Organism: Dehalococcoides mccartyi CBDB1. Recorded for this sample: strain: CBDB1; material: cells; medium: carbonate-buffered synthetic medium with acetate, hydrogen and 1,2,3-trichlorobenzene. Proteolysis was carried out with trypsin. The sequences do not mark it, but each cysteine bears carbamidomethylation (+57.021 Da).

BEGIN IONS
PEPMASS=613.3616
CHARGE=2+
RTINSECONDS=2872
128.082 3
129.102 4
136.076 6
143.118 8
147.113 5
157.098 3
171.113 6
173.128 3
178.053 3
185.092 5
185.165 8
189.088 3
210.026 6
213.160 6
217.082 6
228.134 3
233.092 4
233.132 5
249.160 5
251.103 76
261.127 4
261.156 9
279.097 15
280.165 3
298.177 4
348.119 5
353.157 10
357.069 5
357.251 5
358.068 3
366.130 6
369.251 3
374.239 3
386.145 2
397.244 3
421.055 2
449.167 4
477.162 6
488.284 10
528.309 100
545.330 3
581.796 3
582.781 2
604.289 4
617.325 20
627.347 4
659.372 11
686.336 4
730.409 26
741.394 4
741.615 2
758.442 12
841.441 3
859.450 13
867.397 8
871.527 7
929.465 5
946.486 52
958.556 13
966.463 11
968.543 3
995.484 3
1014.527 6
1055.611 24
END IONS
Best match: VAPSLVNSTPIK
Estimated confidence: 99%
PTMs: none
Precursor mass error: +0.7 ppm
Share of listed intensity explained: 34%
Bonds covered: 8 of 11
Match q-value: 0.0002
Order not fixed by the main ion series: V1-A2, S8-T9, P10-I11
Peaks accounted for: 129.102: y1-H2O, 143.118: a2, 147.113: y1, 171.113: b2, 280.165: int(PSL-H2O), 298.177: int(PSL), 357.251: y3, 397.244: int(PSLV), 528.309: y10^2, 545.330: y5, 659.372: y6, 758.442: y7, 871.527: y8, 958.556: y9, 1055.611: y10
Likely interfering peptide: DYSEIENINK [z=2] - 261.156: y2, 279.097: b2, 366.130: b3, 374.239: y3, 488.284: y4, 617.325: y5, 730.409: y6, 859.450: y7, 946.486: y8